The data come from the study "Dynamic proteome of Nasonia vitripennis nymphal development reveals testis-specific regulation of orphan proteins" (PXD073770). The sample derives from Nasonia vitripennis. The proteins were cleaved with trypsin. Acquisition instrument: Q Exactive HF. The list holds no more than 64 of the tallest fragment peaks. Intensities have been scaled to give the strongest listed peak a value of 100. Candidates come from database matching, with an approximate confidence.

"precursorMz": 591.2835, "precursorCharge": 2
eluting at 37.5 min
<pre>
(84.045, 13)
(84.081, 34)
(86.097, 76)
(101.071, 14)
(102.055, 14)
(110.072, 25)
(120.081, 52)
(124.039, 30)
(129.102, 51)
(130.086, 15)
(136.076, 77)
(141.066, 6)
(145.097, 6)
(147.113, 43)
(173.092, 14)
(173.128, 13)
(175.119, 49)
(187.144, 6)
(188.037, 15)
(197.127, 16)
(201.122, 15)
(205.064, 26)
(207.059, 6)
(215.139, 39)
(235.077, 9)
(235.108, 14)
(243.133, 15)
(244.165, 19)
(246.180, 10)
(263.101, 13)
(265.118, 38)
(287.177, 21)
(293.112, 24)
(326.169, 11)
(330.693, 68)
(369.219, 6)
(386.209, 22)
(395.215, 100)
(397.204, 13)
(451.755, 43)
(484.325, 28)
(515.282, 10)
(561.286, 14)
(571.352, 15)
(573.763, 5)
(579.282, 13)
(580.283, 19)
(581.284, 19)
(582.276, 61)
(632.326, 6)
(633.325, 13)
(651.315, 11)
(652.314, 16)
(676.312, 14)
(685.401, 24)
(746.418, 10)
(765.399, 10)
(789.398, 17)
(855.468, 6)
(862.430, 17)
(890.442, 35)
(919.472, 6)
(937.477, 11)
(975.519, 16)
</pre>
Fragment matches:
| m/z | ion |
|---|---|
| 175.119 | y1+ |
| 484.325 | y4+ |
| 571.352 | y5+ |
| 685.401 | y6+ |
| 919.472 | y8+ |
| 263.101 | b2+ |
| 855.468 | y8-CH4SO+ |
| 235.108 | a2+ |
| 582.276 | prec-H2O++ |
| 86.097 | imm. L/I |
| 120.081 | imm. F |
Top hit: FDSM[Oxidation]NSPLVR
Match confidence: 99%
Formula: C50H80N14O17S | Share of listed intensity explained: 23% | Backbone bonds with an ion: 5 of 9 | Protein: Fatty acid synthase (100121447, A0A7M7GC03) | Organism: Nasonia vitripennis | Precursor neutral mass: 1180.552 Da | Order not shown by the fragments: F1-D2, S3-M4, P7-V9